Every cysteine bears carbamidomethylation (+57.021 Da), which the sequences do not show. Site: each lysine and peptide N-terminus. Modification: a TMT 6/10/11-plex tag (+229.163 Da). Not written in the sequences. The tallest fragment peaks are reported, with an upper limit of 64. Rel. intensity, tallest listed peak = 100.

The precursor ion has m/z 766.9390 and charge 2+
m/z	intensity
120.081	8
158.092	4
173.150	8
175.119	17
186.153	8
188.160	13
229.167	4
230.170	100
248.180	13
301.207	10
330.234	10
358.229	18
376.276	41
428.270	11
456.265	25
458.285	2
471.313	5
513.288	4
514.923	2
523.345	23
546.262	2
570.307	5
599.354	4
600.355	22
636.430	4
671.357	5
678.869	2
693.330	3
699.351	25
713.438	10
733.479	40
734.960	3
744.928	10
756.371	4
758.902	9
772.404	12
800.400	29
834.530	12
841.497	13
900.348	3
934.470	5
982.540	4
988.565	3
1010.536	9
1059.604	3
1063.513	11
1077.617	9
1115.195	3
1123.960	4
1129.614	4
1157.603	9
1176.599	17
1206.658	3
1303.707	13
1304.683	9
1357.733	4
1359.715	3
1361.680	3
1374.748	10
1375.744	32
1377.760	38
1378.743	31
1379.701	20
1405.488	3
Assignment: PEGGETPLFK
Reliability: leaning
Alternatives: PEGGETPIFK, doubtful
Mass alone cannot separate the I and L versions.
Neutral mass: 1531.863 Da
Fragment assignments (first sequence):
- 230.170: whole tag
- 376.276: y1
- 733.479: y4
- 800.400: b6
- 456.265: b2
- 699.351: b5
- 523.345: y2
- 834.530: y5
- 772.404: a6
- 428.270: a2
- 1010.536: b8
- 1077.617: y8
- 1157.603: b9
- 120.081: F immonium
- 570.307: b4
- 671.357: a5
- 513.288: b3
- 1129.614: a9
- 636.430: y3
- 982.540: a8
- 1059.604: y8-18
- 1206.658: y9

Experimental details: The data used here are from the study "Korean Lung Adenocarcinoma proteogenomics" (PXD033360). The sample comes from Homo sapiens. Protease: trypsin. Instrument: Q Exactive, HCD.